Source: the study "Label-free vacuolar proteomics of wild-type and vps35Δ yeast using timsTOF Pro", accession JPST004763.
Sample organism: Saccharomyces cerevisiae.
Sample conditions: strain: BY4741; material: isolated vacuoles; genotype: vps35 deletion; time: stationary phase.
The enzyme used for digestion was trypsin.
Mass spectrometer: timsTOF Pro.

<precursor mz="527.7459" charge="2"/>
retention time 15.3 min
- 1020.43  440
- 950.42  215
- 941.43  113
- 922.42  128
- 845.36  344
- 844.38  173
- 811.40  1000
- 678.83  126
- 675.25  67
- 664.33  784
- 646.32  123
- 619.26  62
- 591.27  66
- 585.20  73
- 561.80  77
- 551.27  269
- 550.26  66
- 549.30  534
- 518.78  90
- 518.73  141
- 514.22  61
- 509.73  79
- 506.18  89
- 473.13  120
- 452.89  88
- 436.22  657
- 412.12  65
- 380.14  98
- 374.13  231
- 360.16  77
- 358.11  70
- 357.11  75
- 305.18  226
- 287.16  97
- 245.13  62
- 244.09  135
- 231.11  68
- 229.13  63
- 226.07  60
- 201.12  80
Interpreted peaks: 305.18: y3 +ASK; 436.22: y4 +M; 549.30: y5 +I; 664.33: y6 +D; 811.40: y7 +F; 244.09: b2 +NE; 506.18: b4 +FD; 619.26: b5 +I; 646.32: y6-H2O; 374.13: b3-NH3; 591.27: a5; 245.13: internal IM; 360.16: internal DIM
Proposed sequence: NEFDIMASK (99%)
Molecular formula: C45H71N11O16S; Calculated mass: 1053.4801 Da; Precursor mass error: -2.7 ppm; Share of listed intensity explained: 55%; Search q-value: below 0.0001; From protein: Glucosidase 2 subunit beta (GTB1, Q04924); Protein positions: 151-159; Organism: Saccharomyces cerevisiae; Precursor neutral mass: 1053.477 Da